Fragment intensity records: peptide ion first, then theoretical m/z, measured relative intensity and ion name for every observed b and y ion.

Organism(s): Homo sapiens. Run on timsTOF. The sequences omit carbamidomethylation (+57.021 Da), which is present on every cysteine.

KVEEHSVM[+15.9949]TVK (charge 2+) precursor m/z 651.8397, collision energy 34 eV
246.181	63.18 y2
347.229	73.58 y3
710.347	24.52 b6
817.424	100.00 y7
946.466	75.49 y8
956.451	62.26 b8
1075.509	74.51 y9
1174.577	61.33 y10

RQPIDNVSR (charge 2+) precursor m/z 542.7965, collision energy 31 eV
475.262	73.93 y4
590.289	33.03 y5
610.331	64.36 b5
724.374	100.00 b6
800.426	49.56 y7
823.442	74.80 b7
910.474	31.30 b8
928.485	40.87 y8

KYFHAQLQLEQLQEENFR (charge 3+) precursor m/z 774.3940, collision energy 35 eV
436.230	65.77 y3
444.740	51.95 b7²⁺
468.233	29.61 y7²⁺
508.769	54.59 b8²⁺
565.273	100.00 y4
565.311	62.50 b9²⁺
576.293	60.55 b4
596.783	63.82 y9²⁺
629.833	60.55 b10²⁺
647.330	28.96 b5
693.862	51.95 b11²⁺
694.315	51.95 y5
750.404	67.09 b12²⁺
773.897	51.95 y12²⁺
775.389	30.93 b6
814.433	37.50 b13²⁺
822.374	27.64 y6
888.473	32.23 b7
935.458	17.10 y7
1016.531	27.64 b8
1063.517	75.00 y8
1129.615	26.98 b9

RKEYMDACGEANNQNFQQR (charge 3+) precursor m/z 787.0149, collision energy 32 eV
303.178	56.15 y2
431.236	20.00 y3
578.305	43.85 y4
620.758	67.68 b10²⁺
656.276	100.00 b11²⁺
692.347	36.91 y5
770.319	67.68 b13²⁺
823.377	51.56 b6
1048.492	13.84 y8
1054.444	50.00 b8
1119.529	48.46 y9

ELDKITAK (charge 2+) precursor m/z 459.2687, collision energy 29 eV
319.198	66.65 y3
432.282	43.95 y4
560.377	100.00 y5
599.340	19.70 b5
675.404	44.70 y6
771.425	54.54 b7
788.488	30.30 y7

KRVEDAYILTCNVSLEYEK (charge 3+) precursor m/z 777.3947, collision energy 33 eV
276.155	58.25 y2
431.725	53.56 b7²⁺
439.219	55.91 y3
488.267	60.64 b8²⁺
513.314	62.21 b4
544.809	48.02 b9²⁺
568.261	51.17 y4
571.263	100.00 y9²⁺
595.332	58.25 b10²⁺
621.787	48.83 y10²⁺
678.329	17.32 y11²⁺
681.345	47.24 y5
699.378	21.26 b6
732.369	18.90 b12²⁺
734.871	45.68 y12²⁺
768.377	37.01 y6
781.903	76.37 b13²⁺
816.403	82.67 y13²⁺
862.442	39.38 b7
867.446	33.08 y7
881.961	52.73 b15²⁺
946.483	35.42 b16²⁺
975.526	44.09 b8
981.489	48.02 y8
1088.610	28.34 b9
1141.519	18.12 y9
1242.567	37.79 y10
1349.688	29.13 b11
1355.651	33.08 y11

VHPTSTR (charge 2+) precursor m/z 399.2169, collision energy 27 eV
237.135	18.12 b2
363.199	10.87 y3
464.246	22.95 y4
561.299	100.00 y5
698.358	15.94 y6

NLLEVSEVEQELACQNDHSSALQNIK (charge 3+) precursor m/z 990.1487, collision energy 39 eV
341.218	100.00 b3
374.240	19.04 y3
470.261	82.32 b4
502.298	40.82 y4
569.329	17.00 b5
613.810	38.77 y11²⁺
615.382	43.53 y5
656.361	78.91 b6
677.839	64.65 y12²⁺
686.420	48.97 y6
757.854	74.17 y13²⁺
785.404	44.90 b7
793.373	60.55 y14²⁺
849.915	87.06 y15²⁺
860.484	14.28 y8
884.472	47.61 b8
914.436	42.85 y16²⁺
978.466	31.98 y17²⁺
997.543	32.64 y9
1013.515	59.18 b9
1042.987	91.16 y18²⁺
1092.521	58.50 y19²⁺
1142.013	31.98 b20²⁺
1157.042	29.25 y20²⁺
1200.558	52.39 y21²⁺
1226.612	31.98 y11
1250.093	67.33 y22²⁺
1270.616	27.22 b11
1314.614	31.98 y23²⁺
1371.156	8.84 y24²⁺
1383.700	6.81 b12

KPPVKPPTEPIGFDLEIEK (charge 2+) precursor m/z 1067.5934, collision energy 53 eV
389.239	48.19 y3
422.276	100.00 b4
550.371	96.39 b5
746.393	59.03 y6
974.567	37.35 b9
1160.620	37.35 y10
1241.725	12.05 b12
1289.662	50.59 y11

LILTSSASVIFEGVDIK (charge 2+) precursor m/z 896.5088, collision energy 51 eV
227.175	57.13 b2
340.259	91.65 b3
375.224	53.56 y3
441.307	86.91 b4
474.292	90.48 y4
531.314	100.00 y5
660.356	33.33 y6
807.425	57.13 y7
920.509	66.65 y8
985.593	39.28 b10
1019.577	23.80 y9
1106.609	86.91 y10
1177.646	14.28 y11
1351.710	21.42 y13
1452.758	36.91 y14

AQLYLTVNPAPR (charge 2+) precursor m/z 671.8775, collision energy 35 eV
440.262	14.72 y4
476.250	21.57 b4
554.305	4.95 y5
589.334	24.24 b5
690.382	6.98 b6
754.421	1.14 y7
789.451	3.30 b7
867.505	3.81 y8
903.493	15.23 b8
1000.546	100.00 b9
1168.636	4.06 b11

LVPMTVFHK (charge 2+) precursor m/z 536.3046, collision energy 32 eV
284.172	52.93 y2
431.240	100.00 y3
530.309	26.73 y4
631.356	81.40 y5
762.397	23.84 y6
788.438	31.40 b7
859.449	95.36 y7
958.518	11.05 y8